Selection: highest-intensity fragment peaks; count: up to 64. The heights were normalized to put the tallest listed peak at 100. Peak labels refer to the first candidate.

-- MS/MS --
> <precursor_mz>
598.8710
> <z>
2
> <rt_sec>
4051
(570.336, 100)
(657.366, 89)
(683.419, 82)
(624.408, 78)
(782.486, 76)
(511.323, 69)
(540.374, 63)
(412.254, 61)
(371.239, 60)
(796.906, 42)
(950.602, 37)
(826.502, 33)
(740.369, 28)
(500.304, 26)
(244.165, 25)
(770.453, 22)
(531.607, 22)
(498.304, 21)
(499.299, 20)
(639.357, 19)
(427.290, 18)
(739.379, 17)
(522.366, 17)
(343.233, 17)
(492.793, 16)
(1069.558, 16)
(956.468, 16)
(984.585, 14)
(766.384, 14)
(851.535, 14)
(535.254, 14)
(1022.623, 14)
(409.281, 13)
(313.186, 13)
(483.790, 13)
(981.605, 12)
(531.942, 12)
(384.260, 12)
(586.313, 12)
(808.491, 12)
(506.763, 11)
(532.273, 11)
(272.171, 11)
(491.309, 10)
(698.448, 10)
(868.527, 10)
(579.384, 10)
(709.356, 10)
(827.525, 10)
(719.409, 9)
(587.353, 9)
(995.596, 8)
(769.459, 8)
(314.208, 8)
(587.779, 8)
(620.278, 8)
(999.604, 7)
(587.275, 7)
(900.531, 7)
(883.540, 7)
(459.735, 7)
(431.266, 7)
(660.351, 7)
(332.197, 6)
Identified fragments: 371.239 is y3, 499.299 is y4, 657.366 is y6, 770.453 is y7, 883.540 is y8, 984.585 is y9, 492.793 is y9^2+, 314.208 is b3, 427.290 is b4, 540.374 is b5, 698.448 is b7, 826.502 is b8, 1022.623 is b10, 639.357 is y6-18, 483.790 is y9-18^2+, 409.281 is b4-18, 522.366 is b5-18, 579.384 is b6-18, 808.491 is b8-18
Putative peptide: VITLLGTQPVR 0.99
Chemical formula: C54H97N15O15 | Calculated monoisotopic mass: 1195.7289 Da | Mass error: -1.2 ppm | Bonds covered: 7 of 10 | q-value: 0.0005

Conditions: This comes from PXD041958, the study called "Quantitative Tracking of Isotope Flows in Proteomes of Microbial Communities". The sample: organism: acid mine drainage microbial community; material: biofilm; time: time point 0; setting: laboratory bioreactor, 40 °C, aerobic. The digesting enzyme was trypsin. Instrument: LTQ Orbitrap Velos; fragmentation: CID.